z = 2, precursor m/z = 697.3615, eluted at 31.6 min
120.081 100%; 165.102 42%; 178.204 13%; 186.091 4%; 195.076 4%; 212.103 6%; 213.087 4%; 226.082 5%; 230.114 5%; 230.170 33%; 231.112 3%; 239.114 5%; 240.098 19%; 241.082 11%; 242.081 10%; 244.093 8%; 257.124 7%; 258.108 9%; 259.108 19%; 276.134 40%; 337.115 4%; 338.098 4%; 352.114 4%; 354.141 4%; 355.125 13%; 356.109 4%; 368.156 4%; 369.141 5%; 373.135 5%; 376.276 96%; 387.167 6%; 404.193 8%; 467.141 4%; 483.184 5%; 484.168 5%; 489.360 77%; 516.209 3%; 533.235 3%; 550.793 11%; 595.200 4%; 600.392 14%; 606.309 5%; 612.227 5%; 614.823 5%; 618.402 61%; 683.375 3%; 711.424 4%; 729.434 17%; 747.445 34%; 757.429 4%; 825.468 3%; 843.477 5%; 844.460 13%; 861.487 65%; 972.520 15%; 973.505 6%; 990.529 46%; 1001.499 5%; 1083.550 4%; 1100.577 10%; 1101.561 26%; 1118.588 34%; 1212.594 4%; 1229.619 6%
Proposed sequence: FQQENEELK(+229.16) (prob. 99%)
Modifications: a TMT 6/10/11-plex tag on K9 | Elemental formula: C58[13C]4H97N14[15N]O21 | Monoisotopic mass: 1392.7088 Da | Mass error: -0.3 ppm | Explained intensity: 82% | Backbone bonds with an ion: 7 of 8 | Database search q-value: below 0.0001 | From protein: Microtubule-associated tumor suppressor 1 homolog (Mtus1, Q5HZI1) | Species: Mus musculus | Order not shown by the fragments: F1-Q2
Assignments: {"immonium F": 120.081, "int(EN-18)": 226.082, "int(QE-28)": 230.114, "tag ion": 230.170, "int(QE-18)": 240.098, "int(EN)": 244.093, "int(QQ)": 257.124, "int(QE)": 258.108, "b(2)-17": 259.108, "b(2)": 276.134, "int(ENE-18)": 355.125, "int(ENE)": 373.135, "y(1)": 376.276, "b(3)-17": 387.167, "b(3)": 404.193, "y(2)": 489.360, "b(4)-17": 516.209, "b(4)": 533.235, "y(7)-18(2+)": 550.793, "y(3)-18": 600.392, "y(8)-18(2+)": 614.823, "y(3)": 618.402, "y(4)-18": 729.434, "y(4)": 747.445, "y(5)-18": 843.477, "y(5)-17": 844.460, "y(5)": 861.487, "y(6)-18": 972.520, "y(6)-17": 973.505, "y(6)": 990.529, "y(7)-18": 1100.577, "y(7)-17": 1101.561, "y(7)": 1118.588, "y(8)-17": 1229.619}

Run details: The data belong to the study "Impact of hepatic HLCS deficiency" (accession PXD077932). Sample source (organism): Mus musculus. Digestion protease: trypsin. Mass spectrometer Orbitrap Fusion Lumos, fragmentation HCD.